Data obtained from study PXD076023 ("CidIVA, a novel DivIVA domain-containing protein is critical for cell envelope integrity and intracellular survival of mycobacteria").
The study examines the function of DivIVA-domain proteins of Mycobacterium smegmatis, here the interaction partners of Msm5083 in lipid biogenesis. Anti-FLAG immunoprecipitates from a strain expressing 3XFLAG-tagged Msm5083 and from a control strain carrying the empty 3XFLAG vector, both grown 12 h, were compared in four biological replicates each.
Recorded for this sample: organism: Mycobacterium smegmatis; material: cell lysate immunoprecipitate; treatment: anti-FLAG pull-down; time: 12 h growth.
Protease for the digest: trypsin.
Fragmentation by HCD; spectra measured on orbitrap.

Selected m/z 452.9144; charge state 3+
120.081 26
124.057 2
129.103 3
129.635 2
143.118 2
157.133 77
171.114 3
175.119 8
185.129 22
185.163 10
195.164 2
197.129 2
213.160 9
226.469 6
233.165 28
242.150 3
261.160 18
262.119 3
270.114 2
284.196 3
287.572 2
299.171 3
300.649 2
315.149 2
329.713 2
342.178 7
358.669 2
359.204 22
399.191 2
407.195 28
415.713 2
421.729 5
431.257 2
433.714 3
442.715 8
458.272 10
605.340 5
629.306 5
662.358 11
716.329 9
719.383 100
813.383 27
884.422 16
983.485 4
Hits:
  IFLVAPSSTHER | 0.99
Modified residues: none
Elemental formula: C61H97N17O18
Theoretical neutral mass: 1355.7197 Da
Precursor error: +1.2 ppm
Matched intensity: 37%
Bond coverage: 7 of 11
Neutral mass: 1355.721 Da
Ion assignments: 175.119 [y1]; 629.306 [y5]; 315.149 [y5++]; 716.329 [y6]; 358.669 [y6++]; 813.383 [y7]; 407.195 [y7++]; 884.422 [y8]; 442.715 [y8++]; 983.485 [y9]; 261.160 [b2]; 433.714 [y8-H2O++]; 233.165 [a2]; 284.196 [internal-LVA]; 120.081 [imm(F)]